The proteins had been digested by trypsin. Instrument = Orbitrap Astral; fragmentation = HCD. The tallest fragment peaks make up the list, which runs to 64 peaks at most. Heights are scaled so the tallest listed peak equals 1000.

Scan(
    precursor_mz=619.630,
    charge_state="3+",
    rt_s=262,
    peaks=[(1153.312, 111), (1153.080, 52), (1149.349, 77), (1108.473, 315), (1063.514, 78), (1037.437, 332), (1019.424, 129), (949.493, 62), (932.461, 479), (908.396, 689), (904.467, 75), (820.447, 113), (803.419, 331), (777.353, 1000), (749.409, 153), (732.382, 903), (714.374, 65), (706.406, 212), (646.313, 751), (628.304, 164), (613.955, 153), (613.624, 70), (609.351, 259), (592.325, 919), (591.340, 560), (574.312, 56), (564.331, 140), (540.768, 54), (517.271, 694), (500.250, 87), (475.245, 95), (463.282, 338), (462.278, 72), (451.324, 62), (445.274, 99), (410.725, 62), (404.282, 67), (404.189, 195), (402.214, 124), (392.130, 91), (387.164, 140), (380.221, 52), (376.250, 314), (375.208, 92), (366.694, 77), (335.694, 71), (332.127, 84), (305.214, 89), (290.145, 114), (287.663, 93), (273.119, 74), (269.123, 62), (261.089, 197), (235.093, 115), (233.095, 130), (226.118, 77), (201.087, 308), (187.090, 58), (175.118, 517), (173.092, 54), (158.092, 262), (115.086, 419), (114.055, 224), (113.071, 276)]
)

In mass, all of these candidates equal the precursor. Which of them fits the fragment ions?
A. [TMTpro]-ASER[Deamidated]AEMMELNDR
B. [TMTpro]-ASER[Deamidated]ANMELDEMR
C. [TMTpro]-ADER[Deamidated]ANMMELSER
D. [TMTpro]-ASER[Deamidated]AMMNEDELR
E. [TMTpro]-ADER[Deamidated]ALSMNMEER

Choose A, [TMTpro]-ASER[Deamidated]AEMMELNDR.

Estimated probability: 0.90
Assigned peaks:
y1-NH3 158.092
int. AE-CO 173.092
y1 175.118
int. AE 201.087
int. EM-CO 233.095
int. EM 261.089
y2-NH3 273.119
y2 290.145
intact tag 305.214
int. AEM 332.127
b4-NH3^2+ 366.694
b4^2+ 375.208
b1 376.250
y3-NH3 387.164
int. EMM 392.130
b5-NH3^2+ 402.214
y3 404.189
b5^2+ 410.725
b2-H2O 445.274
b2 463.282
b6^2+ 475.245
y4-NH3 500.250
y4 517.271
b7^2+ 540.768
a3 564.331
b3-H2O 574.312
b3 592.325
p-H2O^3+ 613.624
p-NH3^3+ 613.955
y5-H2O 628.304
y5 646.313
b4-NH3 732.382
b4 749.409
y6 777.353
b5-NH3 803.419
b5 820.447
y7 908.396
b6-NH3 932.461
b6 949.493
y8-H2O 1019.424
y8 1037.437
y9 1108.473